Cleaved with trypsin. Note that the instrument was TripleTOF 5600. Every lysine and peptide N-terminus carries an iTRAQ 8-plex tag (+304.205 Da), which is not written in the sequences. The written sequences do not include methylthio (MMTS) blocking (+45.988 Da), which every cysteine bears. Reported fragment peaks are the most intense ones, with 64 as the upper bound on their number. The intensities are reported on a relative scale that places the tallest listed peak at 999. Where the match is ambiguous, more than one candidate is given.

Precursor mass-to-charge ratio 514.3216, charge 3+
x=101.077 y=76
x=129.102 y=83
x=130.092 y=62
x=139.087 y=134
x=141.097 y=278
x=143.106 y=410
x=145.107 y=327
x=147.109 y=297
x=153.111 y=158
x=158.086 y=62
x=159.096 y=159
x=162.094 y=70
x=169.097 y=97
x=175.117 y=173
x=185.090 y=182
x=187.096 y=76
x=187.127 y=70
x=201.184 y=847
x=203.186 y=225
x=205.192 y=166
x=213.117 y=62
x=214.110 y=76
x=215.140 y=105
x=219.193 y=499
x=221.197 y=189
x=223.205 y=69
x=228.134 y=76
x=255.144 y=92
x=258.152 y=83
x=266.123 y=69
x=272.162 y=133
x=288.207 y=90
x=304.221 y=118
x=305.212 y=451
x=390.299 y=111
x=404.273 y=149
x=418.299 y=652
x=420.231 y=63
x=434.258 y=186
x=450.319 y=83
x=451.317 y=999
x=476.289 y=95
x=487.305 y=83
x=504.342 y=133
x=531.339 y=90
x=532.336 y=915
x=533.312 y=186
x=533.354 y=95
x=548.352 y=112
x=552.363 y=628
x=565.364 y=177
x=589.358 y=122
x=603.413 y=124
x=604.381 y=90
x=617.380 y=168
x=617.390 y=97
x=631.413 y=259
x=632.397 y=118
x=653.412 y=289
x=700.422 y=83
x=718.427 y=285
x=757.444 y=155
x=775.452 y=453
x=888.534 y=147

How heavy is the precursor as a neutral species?
By the relation M = (m/z − 1.00728) × 3, M is 1539.943 Da.

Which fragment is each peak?
451.32 y1 +K | 552.36 y2 +T | 653.41 y3 +T | 418.30 b1 +I | 532.34 b2 +N | 631.41 b3 +V | 718.43 b4 +S | 775.45 b5 +G | 888.53 b6 +L | 700.42 b4-18 | 757.44 b5-18 | 390.30 a1 | 504.34 a2 | 603.41 a3 | 305.21 intact tag

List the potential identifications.
INVSGLTTK - confident, 99%